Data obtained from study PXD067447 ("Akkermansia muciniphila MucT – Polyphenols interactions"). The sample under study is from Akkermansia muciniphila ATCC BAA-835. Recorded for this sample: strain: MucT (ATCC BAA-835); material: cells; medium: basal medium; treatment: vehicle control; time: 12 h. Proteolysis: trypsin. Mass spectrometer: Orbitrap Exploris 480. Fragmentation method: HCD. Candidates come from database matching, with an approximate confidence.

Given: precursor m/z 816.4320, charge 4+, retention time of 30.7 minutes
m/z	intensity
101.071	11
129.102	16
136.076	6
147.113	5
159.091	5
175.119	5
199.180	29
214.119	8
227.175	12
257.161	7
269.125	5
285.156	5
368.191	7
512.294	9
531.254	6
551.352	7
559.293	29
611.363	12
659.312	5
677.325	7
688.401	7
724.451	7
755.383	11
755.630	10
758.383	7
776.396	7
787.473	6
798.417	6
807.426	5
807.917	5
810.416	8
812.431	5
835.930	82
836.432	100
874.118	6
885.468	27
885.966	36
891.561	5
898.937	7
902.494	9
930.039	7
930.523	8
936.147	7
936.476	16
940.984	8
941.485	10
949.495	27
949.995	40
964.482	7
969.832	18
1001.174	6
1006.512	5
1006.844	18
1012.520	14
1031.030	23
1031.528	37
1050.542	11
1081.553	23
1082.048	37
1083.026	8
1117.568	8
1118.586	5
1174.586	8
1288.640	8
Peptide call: THRIVVGKPIPFSQLGQYDSDEAIVSHLR
Confidence: 0.90
Modifications: none; Molecular formula: C146H232N42O43; Theoretical neutral mass: 3261.7258 Da; Cleavages seen: 7 of 28; Taxon: Akkermansia muciniphila; Observed mass: 3261.699 Da
Labelled peaks: imm(Q) 101.071 | imm(Y) 136.076 | y1 175.119 | y4 512.294 | b10++ 551.352 | y5 611.363 | y6 724.451 | b8 891.561 | b17++ 930.039
Further peaks fit a co-eluting peptide: VGGATYQVPLEVDPARSESLAMR/3 at m/z 816.09, with b3 214.119 | b4 285.156 | b7 677.325 | b8 776.396 | y8 949.495